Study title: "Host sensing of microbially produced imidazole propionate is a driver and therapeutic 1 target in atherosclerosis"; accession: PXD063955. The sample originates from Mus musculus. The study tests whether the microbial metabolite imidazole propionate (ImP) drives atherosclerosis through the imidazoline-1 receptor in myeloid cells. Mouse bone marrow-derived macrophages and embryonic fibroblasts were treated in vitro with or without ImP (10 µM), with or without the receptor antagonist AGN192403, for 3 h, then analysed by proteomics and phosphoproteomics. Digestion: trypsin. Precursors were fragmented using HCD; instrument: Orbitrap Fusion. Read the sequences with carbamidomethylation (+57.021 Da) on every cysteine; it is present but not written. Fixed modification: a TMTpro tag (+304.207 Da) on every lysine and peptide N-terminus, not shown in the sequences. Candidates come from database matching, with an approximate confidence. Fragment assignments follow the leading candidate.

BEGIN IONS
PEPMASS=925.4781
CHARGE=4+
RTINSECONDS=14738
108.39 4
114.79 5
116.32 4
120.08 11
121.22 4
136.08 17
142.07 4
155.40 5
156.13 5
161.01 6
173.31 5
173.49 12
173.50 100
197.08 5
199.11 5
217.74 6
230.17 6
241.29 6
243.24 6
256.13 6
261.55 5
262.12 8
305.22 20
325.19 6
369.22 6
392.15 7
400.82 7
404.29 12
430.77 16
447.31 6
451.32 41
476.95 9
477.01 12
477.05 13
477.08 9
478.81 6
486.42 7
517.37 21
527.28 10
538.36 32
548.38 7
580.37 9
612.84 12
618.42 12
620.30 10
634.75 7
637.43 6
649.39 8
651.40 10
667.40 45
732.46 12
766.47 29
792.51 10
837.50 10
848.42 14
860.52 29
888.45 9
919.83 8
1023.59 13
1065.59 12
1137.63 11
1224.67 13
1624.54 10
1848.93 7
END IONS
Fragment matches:
* 667.40 = y3
* 451.32 = y1
* 538.36 = y2
* 766.47 = y4
* 860.52 = b5
* 517.37 = b2
* 305.22 = whole tag
* 136.08 = Imm-Y
* 1224.67 = b8
* 1023.59 = b6
* 618.42 = b3
* 404.29 = b1
* 732.46 = b4
* 1065.59 = y7
* 120.08 = Imm-F
* 1137.63 = b7
* 837.50 = y5
* 649.39 = y3-H2O
* 262.12 = int NF
* 256.13 = int PTG
* 369.22 = int PTGL
* 199.11 = int PT
Candidate: VITNQYNSPTGLYSSENISNFNNAVESK
How sure: almost certain
Modifications: only the fixed ones | Formula: C149[13C]14H254N38[15N]4O55 | Error: +3.0 ppm | Cleavages seen: 14 of 27 | From protein: PDZ and LIM domain protein 1 (Pdlim1, O70400) | Location: 137-164 | Taxon: Mus musculus